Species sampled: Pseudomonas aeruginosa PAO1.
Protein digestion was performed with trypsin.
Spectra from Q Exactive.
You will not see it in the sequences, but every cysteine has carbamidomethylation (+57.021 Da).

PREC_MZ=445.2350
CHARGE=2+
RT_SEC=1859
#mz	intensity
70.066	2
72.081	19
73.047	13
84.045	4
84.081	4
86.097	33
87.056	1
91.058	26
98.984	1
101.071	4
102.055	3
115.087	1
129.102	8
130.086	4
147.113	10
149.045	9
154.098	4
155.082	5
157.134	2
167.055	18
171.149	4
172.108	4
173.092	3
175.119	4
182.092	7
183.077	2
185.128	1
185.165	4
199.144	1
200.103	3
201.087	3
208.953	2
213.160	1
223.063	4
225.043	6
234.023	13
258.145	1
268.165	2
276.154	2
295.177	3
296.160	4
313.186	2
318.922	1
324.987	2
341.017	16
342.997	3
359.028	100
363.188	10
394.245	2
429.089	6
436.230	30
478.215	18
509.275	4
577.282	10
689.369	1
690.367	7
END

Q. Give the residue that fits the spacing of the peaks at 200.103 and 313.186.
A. The residue matching the gap of 113.083 is leucine or isoleucine (L/I), residue mass 113.084.

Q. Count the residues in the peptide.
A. Its length is 8 residues.

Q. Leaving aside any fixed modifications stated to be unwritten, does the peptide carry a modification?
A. None to report.

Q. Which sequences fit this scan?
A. QALVDSEK, near certain

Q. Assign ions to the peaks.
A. 72.081: immonium V, 84.045: immonium E-H2O, 84.081: immonium K-NH3, 86.097: immonium L/I, 101.071: a1, 102.055: immonium E, 129.102: y1-H2O, 130.086: y1-NH3, 147.113: y1, 172.108: a2, 182.092: b2-H2O, 183.077: b2-NH3, 200.103: b2, 258.145: y2-H2O, 276.154: y2, 295.177: b3-H2O, 296.160: b3-NH3, 313.186: b3, 363.188: y3, 394.245: b4-H2O, 436.230: prec-H2O^2, 478.215: y4, 509.275: b5-H2O, 577.282: y5, 690.367: y6

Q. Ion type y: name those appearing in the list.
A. y1, y2, y3, y4, y5 and y6.